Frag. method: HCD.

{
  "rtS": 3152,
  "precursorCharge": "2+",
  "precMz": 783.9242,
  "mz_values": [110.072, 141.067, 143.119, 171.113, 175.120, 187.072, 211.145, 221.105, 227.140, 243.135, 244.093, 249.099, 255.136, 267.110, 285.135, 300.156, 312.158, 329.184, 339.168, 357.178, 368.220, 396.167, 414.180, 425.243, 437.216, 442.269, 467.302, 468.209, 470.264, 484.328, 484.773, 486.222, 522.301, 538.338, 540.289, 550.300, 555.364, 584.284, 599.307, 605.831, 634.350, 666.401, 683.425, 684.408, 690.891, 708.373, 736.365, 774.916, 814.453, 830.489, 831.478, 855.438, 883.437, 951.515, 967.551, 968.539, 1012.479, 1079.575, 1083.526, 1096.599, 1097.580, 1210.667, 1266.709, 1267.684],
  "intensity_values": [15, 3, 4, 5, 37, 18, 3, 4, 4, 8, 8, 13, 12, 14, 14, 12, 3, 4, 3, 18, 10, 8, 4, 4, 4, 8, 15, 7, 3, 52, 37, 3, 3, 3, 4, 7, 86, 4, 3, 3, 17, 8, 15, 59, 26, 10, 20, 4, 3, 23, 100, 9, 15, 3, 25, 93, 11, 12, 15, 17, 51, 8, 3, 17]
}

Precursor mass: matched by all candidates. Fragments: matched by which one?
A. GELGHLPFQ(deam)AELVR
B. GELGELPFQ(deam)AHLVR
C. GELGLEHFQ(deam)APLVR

Answer: C
b and y ions matched: 9 for A, 13 for B and 22 for C.

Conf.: 90%
Labelled peaks: 110.07 = Imm-H, 143.12 = int(LG-CO), 171.11 = int(LG), 175.12 = y1, 187.07 = b2, 211.15 = int(PL), 243.14 = int(EL), 249.10 = int(EH-H2O), 267.11 = int(EH), 285.14 = int(HF), 300.16 = b3, 329.18 = a4, 339.17 = b4-H2O, 357.18 = b4, 396.17 = int(EHF-H2O), 414.18 = int(EHF), 437.22 = int(GLEH), 442.27 = a5, 467.30 = y4-NH3, 470.26 = b5, 484.33 = y4, 484.77 = y8²⁺, 538.34 = y5-NH3, 540.29 = y9-H2O²⁺, 555.36 = y5, 599.31 = b6, 605.83 = y10²⁺, 634.35 = y11²⁺, 684.41 = y6, 690.89 = y12²⁺, 708.37 = a7, 736.37 = b7, 774.92 = precursor-H2O²⁺, 814.45 = y7-NH3, 831.48 = y7, 855.44 = a8, 883.44 = b8, 951.52 = y8-NH3, 968.54 = y8, 1012.48 = b9, 1079.58 = y9-H2O, 1083.53 = b10, 1097.58 = y9, 1210.67 = y10, 1267.68 = y11